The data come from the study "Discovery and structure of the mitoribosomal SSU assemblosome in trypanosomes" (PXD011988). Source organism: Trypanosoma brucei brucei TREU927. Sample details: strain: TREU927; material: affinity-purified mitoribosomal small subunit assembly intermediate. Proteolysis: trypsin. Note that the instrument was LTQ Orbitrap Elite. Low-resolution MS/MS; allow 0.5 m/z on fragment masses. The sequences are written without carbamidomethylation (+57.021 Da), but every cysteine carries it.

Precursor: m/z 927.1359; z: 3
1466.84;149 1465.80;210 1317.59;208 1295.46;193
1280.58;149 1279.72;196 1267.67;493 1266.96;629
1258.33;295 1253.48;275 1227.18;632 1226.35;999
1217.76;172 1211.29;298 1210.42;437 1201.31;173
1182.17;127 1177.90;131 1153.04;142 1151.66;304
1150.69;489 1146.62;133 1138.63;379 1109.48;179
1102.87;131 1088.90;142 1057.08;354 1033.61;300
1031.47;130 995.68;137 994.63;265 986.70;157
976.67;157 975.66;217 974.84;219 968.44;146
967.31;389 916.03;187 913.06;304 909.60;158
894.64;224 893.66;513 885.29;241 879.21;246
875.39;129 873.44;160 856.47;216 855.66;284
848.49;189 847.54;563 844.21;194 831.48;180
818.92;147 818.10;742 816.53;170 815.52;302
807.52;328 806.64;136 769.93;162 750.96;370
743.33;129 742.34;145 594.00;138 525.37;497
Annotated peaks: [(831.48, "y7+"), (994.63, "y8+ +Y"), (1150.69, "y10+ +GV"), (1279.72, "y11+ +E"), (1465.80, "y12+ +W"), (967.31, "y16++"), (1031.47, "y17++ +K"), (1109.48, "y18++ +R"), (1177.90, "y19++ +H"), (1226.35, "y20++ +P"), (818.10, "y20+++"), (855.66, "y21+++ +L"), (847.54, "b7+"), (594.00, "b10++ +PQN"), (750.96, "b12++ +QW"), (815.52, "b13++ +E"), (844.21, "b14++ +G"), (1210.42, "b20++"), (807.52, "b20+++"), (1266.96, "b21++ +I"), (1317.59, "b22++ +T"), (806.64, "b13-H2O++"), (1201.31, "b20-H2O++"), (893.66, "b15++ or y22+++"), (848.49, "b7+ isotope"), (995.68, "y8+ isotope"), (1151.66, "y10+ isotope"), (1280.58, "y11+ isotope"), (1466.84, "y12+ isotope")]
Assignment: TNLPHRKPQNQWEGVYYYSGITK, probability 99%
Elemental formula: C127H187N35O36; Monoisotopic mass: 2778.3878 Da; Backbone bonds with an ion: 16 of 22; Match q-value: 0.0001; Protein: Pentacotripeptide-repeat region of PRORP domain-containing protein (Tb03.5L5.360, Q580V1); Position in protein: 19-41; Residues the ladder does not order: T1-N2, P8-N10, Y17-G20